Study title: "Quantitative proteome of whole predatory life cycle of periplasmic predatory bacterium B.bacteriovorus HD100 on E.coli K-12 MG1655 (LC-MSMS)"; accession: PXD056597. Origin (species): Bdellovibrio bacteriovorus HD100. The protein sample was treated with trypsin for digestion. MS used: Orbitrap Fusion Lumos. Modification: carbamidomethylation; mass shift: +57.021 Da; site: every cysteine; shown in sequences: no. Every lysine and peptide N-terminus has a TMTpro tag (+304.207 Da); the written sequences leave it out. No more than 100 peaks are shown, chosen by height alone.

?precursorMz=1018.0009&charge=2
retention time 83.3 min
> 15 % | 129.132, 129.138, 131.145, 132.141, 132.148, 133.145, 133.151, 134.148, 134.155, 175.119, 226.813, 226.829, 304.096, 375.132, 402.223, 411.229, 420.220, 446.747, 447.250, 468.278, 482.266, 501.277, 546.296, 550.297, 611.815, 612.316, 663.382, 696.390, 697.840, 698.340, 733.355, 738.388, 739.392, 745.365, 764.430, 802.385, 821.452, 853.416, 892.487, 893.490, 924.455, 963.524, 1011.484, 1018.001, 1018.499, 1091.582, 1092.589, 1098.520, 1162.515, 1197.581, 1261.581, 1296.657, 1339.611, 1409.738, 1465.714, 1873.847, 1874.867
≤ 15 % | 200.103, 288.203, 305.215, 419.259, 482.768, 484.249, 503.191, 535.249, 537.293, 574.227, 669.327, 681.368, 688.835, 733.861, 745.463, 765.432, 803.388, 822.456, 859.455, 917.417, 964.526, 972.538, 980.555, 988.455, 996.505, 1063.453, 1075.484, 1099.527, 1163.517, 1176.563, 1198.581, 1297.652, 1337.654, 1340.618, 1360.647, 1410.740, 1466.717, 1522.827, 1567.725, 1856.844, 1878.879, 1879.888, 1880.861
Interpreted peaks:
| m/z | ion |
|---|---|
| 175.119 | y1 |
| 420.220 | y4 |
| 535.249 | y5 |
| 1176.563 | y10 |
| 1339.611 | y11 |
| 1567.725 | y13 |
| 468.278 | b1 |
| 696.390 | b3 |
| 859.455 | b4 |
| 972.538 | b5 |
| 1018.001 | precursor^2 |
| 305.215 | tag ion |
| 129.132 | reporter |
| 129.138 | reporter |
| 131.145 | reporter |
| 132.141 | reporter |
| 132.148 | reporter |
| 133.145 | reporter |
| 133.151 | reporter |
| 134.148 | reporter |
| 134.155 | reporter |
| 1018.499 | precursor^2 iso1 |
| 1340.618 | y11 iso1 |
Candidate peptides:
* YLDYITTYYDTSGR	90%
PTMs: only the fixed ones; Calculated monoisotopic mass: 2033.9907 Da; Explained intensity: 23%; Bond coverage: 7 of 13; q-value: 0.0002; Source protein: HD-GYP domain-containing protein (Bd1762, Q6MM79); Location: 200-213; Observed mass: 2033.987 Da
Likely interfering peptide: NMITGAAQMDGAILVVSSADGPM(ox)PQTR (3+, m/z 1017.85): y4 501.277, b2 550.297, b3 663.382, y6 745.365, b4 764.430, y7 802.385, b5 821.452, b6 892.487, y8 917.417, b7 963.524, y9 988.455, y10 1075.484, b8 1091.582, y11 1162.515, y12 1261.581, b10 1337.654, y13 1360.647, b12 1465.714